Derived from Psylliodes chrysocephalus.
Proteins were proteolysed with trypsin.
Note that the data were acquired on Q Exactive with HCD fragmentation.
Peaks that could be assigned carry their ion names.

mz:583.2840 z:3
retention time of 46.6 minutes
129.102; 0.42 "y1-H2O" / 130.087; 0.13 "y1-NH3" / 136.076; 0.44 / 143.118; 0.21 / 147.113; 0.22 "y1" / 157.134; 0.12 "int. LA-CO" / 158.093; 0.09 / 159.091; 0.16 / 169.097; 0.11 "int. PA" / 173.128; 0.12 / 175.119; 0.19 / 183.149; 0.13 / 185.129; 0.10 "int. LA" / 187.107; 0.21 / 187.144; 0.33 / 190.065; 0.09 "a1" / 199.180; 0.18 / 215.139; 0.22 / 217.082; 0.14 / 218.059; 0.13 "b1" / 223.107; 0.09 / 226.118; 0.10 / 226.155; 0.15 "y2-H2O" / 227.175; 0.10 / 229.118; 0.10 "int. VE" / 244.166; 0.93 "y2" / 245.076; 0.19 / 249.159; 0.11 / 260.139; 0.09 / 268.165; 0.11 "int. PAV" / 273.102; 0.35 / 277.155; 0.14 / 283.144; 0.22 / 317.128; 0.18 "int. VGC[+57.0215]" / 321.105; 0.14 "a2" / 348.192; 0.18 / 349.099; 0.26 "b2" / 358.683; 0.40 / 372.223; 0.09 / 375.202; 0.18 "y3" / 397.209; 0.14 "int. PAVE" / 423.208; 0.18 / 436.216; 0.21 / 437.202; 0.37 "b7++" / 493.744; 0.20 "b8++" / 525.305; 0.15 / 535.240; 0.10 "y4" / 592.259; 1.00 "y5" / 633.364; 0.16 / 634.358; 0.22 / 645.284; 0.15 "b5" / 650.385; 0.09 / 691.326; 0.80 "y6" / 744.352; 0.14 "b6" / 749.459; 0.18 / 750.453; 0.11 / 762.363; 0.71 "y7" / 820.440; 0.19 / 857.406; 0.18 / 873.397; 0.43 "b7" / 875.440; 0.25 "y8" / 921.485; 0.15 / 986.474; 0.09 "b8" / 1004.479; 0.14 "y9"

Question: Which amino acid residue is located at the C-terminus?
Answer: The residue is lysine (K).

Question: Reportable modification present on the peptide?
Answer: Yes, it carries carbamidomethylation on the N-terminus, carbamidomethylation on C1 and carbamidomethylation on C12.

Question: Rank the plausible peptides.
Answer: [+57.0215]-C[+57.0215]MKPAVELAVGC[+57.0215]MPK
Confidence in the match: 85%

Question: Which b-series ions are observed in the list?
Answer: b1, b2, b5, b6, b7 and b8.

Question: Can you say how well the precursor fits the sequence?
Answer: The m/z calculates to 583.2836, so the error is +0.7 ppm.

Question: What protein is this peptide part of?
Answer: Uncharacterized protein (PSYICH_LOCUS2975, A0A9P0CKX7), residues 100 to 114.